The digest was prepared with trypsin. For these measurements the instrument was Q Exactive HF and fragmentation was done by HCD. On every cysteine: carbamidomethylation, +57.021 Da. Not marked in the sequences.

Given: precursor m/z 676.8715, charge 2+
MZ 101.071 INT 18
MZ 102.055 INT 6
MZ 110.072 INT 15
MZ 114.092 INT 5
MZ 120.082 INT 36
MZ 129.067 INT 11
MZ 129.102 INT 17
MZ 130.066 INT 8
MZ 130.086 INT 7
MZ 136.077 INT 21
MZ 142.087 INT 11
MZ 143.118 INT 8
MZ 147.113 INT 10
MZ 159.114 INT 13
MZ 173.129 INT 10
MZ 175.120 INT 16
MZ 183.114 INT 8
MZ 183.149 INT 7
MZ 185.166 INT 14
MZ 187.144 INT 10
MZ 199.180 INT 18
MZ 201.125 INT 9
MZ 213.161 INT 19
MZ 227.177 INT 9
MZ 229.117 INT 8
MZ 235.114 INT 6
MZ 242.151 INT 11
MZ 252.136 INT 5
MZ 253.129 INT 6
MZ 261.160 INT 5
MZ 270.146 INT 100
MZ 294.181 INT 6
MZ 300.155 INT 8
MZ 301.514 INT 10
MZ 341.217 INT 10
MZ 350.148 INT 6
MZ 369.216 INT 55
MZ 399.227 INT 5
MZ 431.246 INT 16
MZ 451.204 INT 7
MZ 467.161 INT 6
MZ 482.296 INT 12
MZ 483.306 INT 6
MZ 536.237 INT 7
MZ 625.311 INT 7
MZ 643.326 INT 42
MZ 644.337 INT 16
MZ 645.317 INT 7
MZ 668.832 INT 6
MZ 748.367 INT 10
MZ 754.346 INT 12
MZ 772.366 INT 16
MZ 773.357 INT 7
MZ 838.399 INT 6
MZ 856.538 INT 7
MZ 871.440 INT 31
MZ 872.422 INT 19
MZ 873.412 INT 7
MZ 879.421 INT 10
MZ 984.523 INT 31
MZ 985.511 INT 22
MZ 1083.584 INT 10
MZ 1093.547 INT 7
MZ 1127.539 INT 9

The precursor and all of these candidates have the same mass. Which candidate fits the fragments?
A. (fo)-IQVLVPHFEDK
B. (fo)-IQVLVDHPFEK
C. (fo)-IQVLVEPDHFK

Choice C, (fo)-IQVLVEPDHFK.

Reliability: 90%
Identified fragments: 101.071 [imm. Q], 102.055 [imm. E], 110.072 [imm. H], 114.092 [a_1], 120.082 [imm. F], 129.102 [y_1-H2O], 130.086 [y_1-NH3], 142.087 [b_1], 147.113 [y_1], 185.166 [internal VL-CO], 213.161 [internal VL], 242.151 [a_2], 252.136 [b_2-H2O], 270.146 [b_2], 294.181 [y_2], 341.217 [a_3], 350.148 [internal PDH], 369.216 [b_3], 431.246 [y_3], 482.296 [b_4], 625.311 [y_5-H2O], 643.326 [y_5], 754.346 [y_6-H2O], 772.366 [y_6], 871.440 [y_7], 984.523 [y_8], 1083.584 [y_9]